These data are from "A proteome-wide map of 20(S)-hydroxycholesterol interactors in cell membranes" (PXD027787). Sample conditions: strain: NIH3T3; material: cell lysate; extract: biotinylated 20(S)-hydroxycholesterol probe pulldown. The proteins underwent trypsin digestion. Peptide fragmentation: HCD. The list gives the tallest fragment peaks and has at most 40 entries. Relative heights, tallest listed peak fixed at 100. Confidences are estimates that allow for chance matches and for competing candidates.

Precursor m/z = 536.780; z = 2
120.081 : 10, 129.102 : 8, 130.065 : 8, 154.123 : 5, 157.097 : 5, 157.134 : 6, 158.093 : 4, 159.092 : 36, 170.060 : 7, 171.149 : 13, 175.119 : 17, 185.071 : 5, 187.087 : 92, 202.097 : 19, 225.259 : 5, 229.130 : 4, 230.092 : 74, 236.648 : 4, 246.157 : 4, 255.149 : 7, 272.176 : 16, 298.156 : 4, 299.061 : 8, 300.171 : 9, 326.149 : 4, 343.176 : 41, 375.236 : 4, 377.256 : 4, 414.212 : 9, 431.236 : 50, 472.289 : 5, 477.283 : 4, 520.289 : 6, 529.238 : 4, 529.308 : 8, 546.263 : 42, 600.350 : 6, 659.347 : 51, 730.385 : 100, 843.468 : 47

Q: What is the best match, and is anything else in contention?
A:
- [+43.0058]-WLAIDANAR: 0.85

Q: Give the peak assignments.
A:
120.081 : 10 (?), 129.102 : 8 (?), 130.065 : 8 (?), 154.123 : 5 (?), 157.097 : 5 (?), 157.134 : 6 (?), 158.093 : 4 (y1-NH3), 159.092 : 36 (Imm-W), 170.060 : 7 (?), 171.149 : 13 (?), 175.119 : 17 (y1), 185.071 : 5 (?), 187.087 : 92 (?), 202.097 : 19 (a1), 225.259 : 5 (?), 229.130 : 4 (y2-NH3), 230.092 : 74 (b1), 236.648 : 4 (?), 246.157 : 4 (y2), 255.149 : 7 (?), 272.176 : 16 (?), 298.156 : 4 (?), 299.061 : 8 (?), 300.171 : 9 (?), 326.149 : 4 (?), 343.176 : 41 (b2), 375.236 : 4 (?), 377.256 : 4 (?), 414.212 : 9 (b3), 431.236 : 50 (y4), 472.289 : 5 (?), 477.283 : 4 (?), 520.289 : 6 (?), 529.238 : 4 (y5-NH3), 529.308 : 8 (?), 546.263 : 42 (y5), 600.350 : 6 (?), 659.347 : 51 (y6), 730.385 : 100 (y7), 843.468 : 47 (y8)

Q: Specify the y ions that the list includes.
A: y1, y2, y4, y5, y6, y7 and y8.

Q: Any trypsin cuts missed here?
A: None.

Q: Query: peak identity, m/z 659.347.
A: The signal at m/z 659.347 corresponds to y6, namely the last 6 residues (IDANAR), charge 1+.

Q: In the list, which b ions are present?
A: b1, b2 and b3.